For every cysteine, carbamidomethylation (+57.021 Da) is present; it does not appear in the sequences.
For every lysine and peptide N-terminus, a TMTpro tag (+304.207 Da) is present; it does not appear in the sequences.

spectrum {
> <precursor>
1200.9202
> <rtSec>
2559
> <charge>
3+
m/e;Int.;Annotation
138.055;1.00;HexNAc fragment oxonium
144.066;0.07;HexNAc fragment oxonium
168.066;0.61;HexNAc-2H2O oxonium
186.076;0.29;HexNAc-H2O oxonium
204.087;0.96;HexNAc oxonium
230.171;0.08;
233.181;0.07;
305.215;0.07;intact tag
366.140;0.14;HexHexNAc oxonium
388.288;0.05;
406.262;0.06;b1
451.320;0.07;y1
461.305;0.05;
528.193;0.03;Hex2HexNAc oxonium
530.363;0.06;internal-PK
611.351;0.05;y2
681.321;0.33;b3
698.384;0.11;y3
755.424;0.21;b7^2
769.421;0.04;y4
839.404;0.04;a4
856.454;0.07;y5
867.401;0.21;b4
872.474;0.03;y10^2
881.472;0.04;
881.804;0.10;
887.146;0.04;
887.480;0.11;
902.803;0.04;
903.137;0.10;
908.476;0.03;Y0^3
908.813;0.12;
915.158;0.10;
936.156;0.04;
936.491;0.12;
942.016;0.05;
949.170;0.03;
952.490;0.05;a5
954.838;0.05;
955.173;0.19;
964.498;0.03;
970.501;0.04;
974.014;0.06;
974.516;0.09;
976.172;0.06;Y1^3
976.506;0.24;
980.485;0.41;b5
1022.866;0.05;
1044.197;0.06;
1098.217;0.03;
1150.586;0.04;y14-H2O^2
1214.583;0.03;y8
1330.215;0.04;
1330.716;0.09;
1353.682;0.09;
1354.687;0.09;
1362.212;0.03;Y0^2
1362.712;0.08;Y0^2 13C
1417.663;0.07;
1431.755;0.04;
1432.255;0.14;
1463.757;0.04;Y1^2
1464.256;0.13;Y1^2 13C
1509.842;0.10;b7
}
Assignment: TCDWLPKPNM(+15.99)SASCK with an N-glycan of about 876 Da, composition not settled, taking the precursor as the M+1 isotope peak (prob. 90%)

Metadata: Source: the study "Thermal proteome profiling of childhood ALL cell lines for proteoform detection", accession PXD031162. In terms of species, the sample is from Homo sapiens. Conditions of this sample: material: cells; health: childhood B cell precursor acute lymphoblastic leukemia; extract: soluble protein after heat treatment; fraction: 55. The digesting enzyme was trypsin. Peptides were fragmented with HCD and the spectra were recorded on Q Exactive HF.